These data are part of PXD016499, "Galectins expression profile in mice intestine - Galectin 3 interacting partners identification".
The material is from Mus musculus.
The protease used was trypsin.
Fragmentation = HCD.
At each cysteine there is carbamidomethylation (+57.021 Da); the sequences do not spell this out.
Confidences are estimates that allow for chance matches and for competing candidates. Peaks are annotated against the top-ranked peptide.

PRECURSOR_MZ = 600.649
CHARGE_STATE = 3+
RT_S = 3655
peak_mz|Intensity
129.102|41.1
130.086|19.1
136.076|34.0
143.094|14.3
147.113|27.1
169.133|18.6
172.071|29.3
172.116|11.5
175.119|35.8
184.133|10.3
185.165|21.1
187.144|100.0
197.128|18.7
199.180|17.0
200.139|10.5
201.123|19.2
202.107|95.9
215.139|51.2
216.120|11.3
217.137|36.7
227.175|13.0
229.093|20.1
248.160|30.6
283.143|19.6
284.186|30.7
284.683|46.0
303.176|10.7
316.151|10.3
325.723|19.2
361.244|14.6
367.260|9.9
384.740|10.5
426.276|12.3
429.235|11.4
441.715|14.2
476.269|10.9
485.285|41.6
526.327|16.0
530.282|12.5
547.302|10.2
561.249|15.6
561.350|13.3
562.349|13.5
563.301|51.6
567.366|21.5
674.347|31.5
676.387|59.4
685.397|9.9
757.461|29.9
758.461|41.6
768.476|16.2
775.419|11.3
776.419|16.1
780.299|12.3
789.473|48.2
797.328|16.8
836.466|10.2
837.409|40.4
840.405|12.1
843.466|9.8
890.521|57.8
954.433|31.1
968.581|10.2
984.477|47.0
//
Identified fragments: 147.113: y1, 248.160: y2, 361.244: y3, 476.269: y4, 563.301: y5, 676.387: y6, 789.473: y7, 890.521: y8, 172.071: b2, 229.093: b3, 797.328: b8, 129.102: y1-H2O, 130.086: y1-NH3, 316.151: internal LSD, 429.235: internal LLSD
Peptide call: NGGLGHM[Oxidation]NITLLSDITK
How sure: 99%
Molecular formula: C76H130N22O26S
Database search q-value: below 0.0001
Precursor neutral mass: 1798.925 Da
Order not fixed by the main ion series: N1-G2, L4-N8